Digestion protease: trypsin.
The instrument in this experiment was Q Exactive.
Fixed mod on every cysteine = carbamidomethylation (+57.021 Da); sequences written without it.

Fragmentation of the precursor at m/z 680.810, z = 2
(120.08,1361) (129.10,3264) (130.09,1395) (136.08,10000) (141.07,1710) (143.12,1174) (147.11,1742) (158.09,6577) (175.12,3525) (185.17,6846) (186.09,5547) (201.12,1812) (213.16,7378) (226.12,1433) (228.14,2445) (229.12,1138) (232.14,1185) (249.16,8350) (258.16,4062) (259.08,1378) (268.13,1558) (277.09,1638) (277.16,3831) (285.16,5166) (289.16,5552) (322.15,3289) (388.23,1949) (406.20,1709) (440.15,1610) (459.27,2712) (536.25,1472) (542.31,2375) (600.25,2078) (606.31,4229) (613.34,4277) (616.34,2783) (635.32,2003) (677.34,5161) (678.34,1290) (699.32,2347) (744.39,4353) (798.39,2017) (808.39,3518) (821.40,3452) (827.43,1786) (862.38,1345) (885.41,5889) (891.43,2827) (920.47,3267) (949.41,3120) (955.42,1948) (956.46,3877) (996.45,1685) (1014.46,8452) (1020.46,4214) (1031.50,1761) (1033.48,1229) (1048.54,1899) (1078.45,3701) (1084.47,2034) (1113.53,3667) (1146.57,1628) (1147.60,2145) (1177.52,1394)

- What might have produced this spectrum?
  IYEM(ox)MAM(ox)AVGGR
Reliability: secure, 98%

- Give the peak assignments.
  136.08 immonium Y; 158.09 y1-NH3; 175.12 y1; 228.14 internal AVG; 232.14 y2; 249.16 a2; 277.16 b2; 285.16 internal AVGG; 289.16 y3; 388.23 y4; 406.20 b3; 440.15 internal YEM(ox); 459.27 y5; 542.31 y6-CH4SO; 606.31 y6; 613.34 y7-CH4SO; 677.34 y7; 744.39 y8-CH4SO; 808.39 y8; 891.43 y9-CH4SO; 955.42 y9; 1020.46 y10-CH4SO; 1084.47 y10

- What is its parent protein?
  Heat shock protein 90-5, chloroplastic (HSP90-5, Q9SIF2), residues 729 to 740; it is shared, with other genes numbering 1.

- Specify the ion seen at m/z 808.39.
  m/z 808.39 is y8: the last 8 residues (MAMAVGGR), charge 1+.